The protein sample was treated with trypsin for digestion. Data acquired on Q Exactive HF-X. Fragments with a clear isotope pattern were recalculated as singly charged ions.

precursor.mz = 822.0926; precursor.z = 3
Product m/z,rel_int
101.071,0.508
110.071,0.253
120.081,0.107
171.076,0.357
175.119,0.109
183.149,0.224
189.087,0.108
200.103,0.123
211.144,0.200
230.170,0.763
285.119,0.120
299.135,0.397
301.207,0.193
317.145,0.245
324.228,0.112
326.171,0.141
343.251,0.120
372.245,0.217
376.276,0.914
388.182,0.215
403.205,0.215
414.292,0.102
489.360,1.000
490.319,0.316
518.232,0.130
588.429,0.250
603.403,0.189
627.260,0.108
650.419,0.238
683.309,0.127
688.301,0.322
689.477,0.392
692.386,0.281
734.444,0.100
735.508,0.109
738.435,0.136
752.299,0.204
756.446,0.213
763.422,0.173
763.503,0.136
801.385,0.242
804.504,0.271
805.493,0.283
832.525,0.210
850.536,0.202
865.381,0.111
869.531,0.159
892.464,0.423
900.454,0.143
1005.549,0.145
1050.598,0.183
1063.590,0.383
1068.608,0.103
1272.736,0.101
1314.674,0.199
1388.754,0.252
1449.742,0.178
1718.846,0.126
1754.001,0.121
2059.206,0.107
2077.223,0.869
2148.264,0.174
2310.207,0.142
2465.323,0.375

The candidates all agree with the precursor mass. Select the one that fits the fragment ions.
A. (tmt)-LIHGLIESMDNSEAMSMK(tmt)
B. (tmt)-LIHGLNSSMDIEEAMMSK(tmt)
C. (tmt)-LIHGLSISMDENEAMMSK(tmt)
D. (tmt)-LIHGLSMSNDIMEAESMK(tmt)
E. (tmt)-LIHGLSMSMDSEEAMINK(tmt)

Best fit: E
b and y ions matched to peaks: 4 for A, 4 for B, 5 for C, 6 for D and 10 for E.

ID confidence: very strong
Ions assigned:
* 376.276 = y1 +K(tmt)
* 490.319 = y2 +N
* 603.403 = y3 +I
* 734.444 = y4 +M
* 343.251 = b1 +(tmt)-L
* 650.419 = b4 +IHG
* 763.503 = b5 +L
* 850.536 = b6 +S
* 1068.608 = b8 +MS
* 1314.674 = b10 +MD
* 832.525 = b6-H2O
* 1050.598 = b8-H2O
* 735.508 = a5
* 110.071 = imm H
* 230.170 = tag ion